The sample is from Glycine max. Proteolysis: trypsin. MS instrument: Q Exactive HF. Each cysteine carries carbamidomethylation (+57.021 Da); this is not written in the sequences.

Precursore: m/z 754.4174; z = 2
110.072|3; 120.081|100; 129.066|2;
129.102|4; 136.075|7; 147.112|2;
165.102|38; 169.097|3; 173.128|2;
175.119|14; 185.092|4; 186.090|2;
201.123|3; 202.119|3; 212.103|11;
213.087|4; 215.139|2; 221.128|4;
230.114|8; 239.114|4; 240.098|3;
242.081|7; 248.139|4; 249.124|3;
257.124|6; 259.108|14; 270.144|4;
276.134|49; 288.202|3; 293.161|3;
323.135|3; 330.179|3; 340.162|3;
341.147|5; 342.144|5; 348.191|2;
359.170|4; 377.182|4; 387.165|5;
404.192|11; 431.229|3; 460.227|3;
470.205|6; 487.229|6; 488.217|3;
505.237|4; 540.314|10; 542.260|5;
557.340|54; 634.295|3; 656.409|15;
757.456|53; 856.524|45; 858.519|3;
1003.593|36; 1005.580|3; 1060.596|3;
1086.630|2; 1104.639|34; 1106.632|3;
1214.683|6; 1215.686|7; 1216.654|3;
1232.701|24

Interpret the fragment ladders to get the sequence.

A neutral mass of 1506.820 Da follows from the precursor at m/z 754.4174 with charge 2+.

y ions read from the C-terminal end; the starting point is water plus a proton (19.018):
y1 175.119: +156.101 = R
y2 288.202: +113.083 = L/I
y 557.340: +269.138 = unidentified residues
y 656.409: +99.069 = V
y 757.456: +101.047 = T
y 856.524: +99.068 = V
y 1003.593: +147.069 = F
y 1104.639: +101.046 = T
y 1232.701: +128.062 = Q
Last y -> MH+ (whole peptide): 275.13 = possibly F + Q, or K + M(+15.99) (order not shown)

b series, reading in from the N-terminus, initial value a proton (1.007):
b2 276.134: +275.127 = possibly F + Q, or K + M(+15.99) (order not shown)
b3 404.192: +128.058 = Q
b4 505.237: +101.045 = T

Result: <275.127>QTFVTV<269.138>LR, incomplete where a mass is shown. L is written for L/I.

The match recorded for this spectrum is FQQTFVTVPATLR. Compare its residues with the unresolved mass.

275.127 Da is FQ, whose residues add up to 275.127.
269.138 Da is PAT, whose residues add up to 269.138.
The whole peptide comes to 1506.819 Da, against 1506.820 measured.

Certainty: almost certain
Peaks accounted for:
120.08  F immonium
169.10  PA internal
173.13  VT-CO internal
175.12  y1
201.12  VT internal
202.12  QT-CO internal
212.10  QT-H2O internal
215.14  TL internal
221.13  TF-CO internal
230.11  QT internal
248.14  a2
249.12  TF internal
257.12  QQ internal
259.11  b2-NH3
270.14  PAT internal
276.13  b2
288.20  y2
330.18  TFV-H2O internal
348.19  TFV internal
359.17  QTF-H2O internal
377.18  QTF internal
387.17  b3-NH3
404.19  b3
487.23  b4-H2O
488.22  b4-NH3
505.24  b4
540.31  y5-NH3
557.34  y5
634.30  b5-H2O
656.41  y6
757.46  y7
856.52  y8
1003.59  y9
1086.63  y10-H2O
1104.64  y10
1214.68  y11-H2O
1215.69  y11-H2O 13C
1232.70  y11